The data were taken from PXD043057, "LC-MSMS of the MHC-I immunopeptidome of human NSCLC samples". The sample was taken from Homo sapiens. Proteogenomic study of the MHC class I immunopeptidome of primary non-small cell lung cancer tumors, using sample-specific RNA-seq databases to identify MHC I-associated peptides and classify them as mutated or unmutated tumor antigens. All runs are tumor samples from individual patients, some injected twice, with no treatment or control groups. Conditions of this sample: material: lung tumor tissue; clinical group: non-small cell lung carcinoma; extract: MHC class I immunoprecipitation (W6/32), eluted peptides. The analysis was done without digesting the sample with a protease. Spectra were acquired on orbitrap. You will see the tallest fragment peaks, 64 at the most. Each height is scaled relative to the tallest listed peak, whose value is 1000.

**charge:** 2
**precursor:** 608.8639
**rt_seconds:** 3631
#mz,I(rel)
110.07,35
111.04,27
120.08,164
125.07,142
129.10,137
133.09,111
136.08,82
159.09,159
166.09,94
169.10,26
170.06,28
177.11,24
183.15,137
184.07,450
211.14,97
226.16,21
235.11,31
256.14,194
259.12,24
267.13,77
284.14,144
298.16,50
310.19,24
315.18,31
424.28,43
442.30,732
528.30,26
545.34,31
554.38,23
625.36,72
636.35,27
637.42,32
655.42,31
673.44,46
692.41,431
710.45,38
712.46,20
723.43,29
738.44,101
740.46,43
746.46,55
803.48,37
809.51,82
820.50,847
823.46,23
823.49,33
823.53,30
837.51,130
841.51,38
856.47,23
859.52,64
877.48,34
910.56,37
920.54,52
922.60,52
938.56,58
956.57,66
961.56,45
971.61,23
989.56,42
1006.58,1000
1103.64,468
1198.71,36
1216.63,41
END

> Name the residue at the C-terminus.
Phenylalanine, i.e. F.

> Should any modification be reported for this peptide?
None.

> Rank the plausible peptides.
{"LPWKGRIVTF": "98%"}

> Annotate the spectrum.
120.08	imm(F)
159.09	imm(W)
166.09	y1
183.15	a2
211.14	b2
256.14	internal PW-CO
267.13	y2
284.14	internal PW
315.18	internal WK
528.30	internal WKGR
625.36	internal PWKGR
692.41	y6
710.45	a6
738.44	b6
803.48	y7-NH3
820.50	y7
989.56	y8-NH3
1006.58	y8
1103.64	y9

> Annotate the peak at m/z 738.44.
The ion at m/z 738.44 is b6, corresponding to the first 6 residues (LPWKGR), charge 1+.

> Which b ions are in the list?
b2 and b6.